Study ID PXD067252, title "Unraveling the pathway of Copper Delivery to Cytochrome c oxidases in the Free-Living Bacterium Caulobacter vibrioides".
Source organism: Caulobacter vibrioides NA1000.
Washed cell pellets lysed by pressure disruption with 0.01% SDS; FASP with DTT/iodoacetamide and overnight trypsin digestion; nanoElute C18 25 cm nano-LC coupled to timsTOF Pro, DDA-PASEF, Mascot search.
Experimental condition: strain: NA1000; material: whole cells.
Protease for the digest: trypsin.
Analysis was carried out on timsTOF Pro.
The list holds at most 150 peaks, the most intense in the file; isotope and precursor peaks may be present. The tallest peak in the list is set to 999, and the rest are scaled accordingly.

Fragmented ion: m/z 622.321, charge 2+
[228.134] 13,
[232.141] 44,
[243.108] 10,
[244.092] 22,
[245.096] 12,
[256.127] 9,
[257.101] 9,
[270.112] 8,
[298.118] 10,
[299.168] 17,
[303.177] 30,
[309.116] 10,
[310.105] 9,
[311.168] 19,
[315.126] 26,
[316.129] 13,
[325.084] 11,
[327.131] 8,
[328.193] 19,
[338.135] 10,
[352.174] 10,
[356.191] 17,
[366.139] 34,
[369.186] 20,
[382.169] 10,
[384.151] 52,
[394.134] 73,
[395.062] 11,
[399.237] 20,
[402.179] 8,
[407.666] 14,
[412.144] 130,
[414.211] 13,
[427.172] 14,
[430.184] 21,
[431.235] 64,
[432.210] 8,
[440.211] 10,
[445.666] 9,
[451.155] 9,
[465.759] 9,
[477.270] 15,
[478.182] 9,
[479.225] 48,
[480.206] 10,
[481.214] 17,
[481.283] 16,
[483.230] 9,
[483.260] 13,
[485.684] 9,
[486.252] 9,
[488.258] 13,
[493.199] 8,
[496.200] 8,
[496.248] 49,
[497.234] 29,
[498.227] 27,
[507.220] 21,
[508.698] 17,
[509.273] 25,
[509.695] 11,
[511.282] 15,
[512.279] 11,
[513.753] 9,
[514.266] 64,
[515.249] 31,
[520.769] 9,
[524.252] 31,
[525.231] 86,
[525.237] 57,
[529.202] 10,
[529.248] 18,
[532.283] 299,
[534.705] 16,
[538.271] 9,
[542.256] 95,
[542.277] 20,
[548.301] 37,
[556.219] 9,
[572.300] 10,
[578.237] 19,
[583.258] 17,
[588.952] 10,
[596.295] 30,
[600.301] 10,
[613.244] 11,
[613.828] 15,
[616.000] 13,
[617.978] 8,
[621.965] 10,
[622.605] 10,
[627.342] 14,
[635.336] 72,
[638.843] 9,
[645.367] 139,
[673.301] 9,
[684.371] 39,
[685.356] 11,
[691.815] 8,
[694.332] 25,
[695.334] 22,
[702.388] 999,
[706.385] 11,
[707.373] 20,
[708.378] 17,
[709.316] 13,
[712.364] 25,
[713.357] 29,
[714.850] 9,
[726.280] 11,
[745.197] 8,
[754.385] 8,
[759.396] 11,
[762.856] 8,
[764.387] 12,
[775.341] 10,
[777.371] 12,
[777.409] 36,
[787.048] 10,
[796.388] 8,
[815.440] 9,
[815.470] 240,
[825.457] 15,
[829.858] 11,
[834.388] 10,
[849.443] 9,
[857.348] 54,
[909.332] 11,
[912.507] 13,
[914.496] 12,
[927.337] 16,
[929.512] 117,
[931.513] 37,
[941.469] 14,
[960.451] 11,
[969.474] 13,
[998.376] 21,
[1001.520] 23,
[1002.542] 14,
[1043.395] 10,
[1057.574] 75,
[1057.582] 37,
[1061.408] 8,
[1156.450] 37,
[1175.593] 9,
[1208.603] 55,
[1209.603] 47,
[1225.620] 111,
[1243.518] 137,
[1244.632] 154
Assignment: GEGANLGLTQAGR (very high, 99%)
Modified residues: none
Chemical formula: C50H86N18O19
Protein: NAD-specific glutamate dehydrogenase GdhZ (gdhZ, A0A0H3C571)
Measured neutral mass: 1242.627 Da
Order taken from the database: G1-E2, G12-R13
Fragment assignments: 228.134 (internal NL); 232.141 (y(2)); 243.108 (internal GAN); 244.092 (b(3)); 299.168 (internal ANL); 303.177 (y(3)); 315.126 (b(4)); 316.129 (b(4) M+1); 356.191 (internal GANL); 399.237 (y(8)-H2O^2); 412.144 (b(5)-NH3); 414.211 (y(4)-NH3); 431.235 (y(4)); 514.266 (y(5)-H2O); 525.231 (b(6)-NH3); 532.283 (y(5)); 542.256 (b(6)); 645.367 (y(6)); 684.371 (y(7)-H2O); 685.356 (y(7)-NH3); 702.388 (y(7)); 712.364 (b(8)); 796.388 (b(9)-NH3); 815.470 (y(8)); 929.512 (y(9)); 941.469 (b(10)); 1057.574 (y(11))